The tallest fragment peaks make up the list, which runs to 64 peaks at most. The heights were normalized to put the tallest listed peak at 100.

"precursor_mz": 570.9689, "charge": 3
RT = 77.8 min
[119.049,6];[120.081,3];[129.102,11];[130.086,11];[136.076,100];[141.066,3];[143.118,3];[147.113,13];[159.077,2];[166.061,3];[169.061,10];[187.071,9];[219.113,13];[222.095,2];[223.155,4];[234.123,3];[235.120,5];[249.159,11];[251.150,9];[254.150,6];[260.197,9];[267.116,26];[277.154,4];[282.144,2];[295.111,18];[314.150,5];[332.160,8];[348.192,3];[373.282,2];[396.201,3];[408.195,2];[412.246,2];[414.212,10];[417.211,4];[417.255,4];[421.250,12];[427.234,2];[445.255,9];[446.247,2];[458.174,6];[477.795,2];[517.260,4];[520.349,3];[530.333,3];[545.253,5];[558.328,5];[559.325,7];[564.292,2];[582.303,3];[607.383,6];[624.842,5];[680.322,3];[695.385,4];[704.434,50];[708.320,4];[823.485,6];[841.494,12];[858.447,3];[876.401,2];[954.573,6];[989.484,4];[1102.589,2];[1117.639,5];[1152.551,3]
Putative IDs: {"EGLYMYLHPSFLLK": "near certain, 99%"}
Modifications: none
Formula: C83H123N17O20S
Precursor error: -0.1 ppm
Share of listed intensity explained: 81%
Bonds covered: 11 of 13
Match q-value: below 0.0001
Taxon: Dreissena polymorpha
Residues the ladder does not order: E1-G2, L3-Y4
Annotation: 147.113 (y1), 260.197 (y2), 373.282 (y3), 520.349 (y4), 607.383 (y5), 704.434 (y6), 841.494 (y7), 421.250 (y7 2+), 954.573 (y8), 477.795 (y8 2+), 1117.639 (y9), 559.325 (y9 2+), 624.842 (y10 2+), 187.071 (b2), 129.102 (y1-H2O), 130.086 (y1-NH3), 823.485 (y7-H2O), 412.246 (y7-H2O 2+), 169.061 (b2-H2O), 282.144 (b3-H2O), 159.077 (a2), 223.155 (internal LH-CO), 235.120 (internal HP), 249.159 (internal LY-CO), 251.150 (internal LH), 267.116 (internal YM-CO), 277.154 (internal LY), 295.111 (internal YM), 314.150 (internal PSF-H2O), 332.160 (internal PSF), 348.192 (internal SFL), 408.195 (internal LYM), 414.212 (internal YLH), 458.174 (internal YMY), 545.253 (internal MYLH), 558.328 (internal PSFLL), 120.081 (immonium F), 136.076 (immonium Y)

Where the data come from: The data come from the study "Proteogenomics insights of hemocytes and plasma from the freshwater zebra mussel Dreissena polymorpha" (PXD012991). Organism: Dreissena polymorpha. Digestion: trypsin. Instrument: Q Exactive.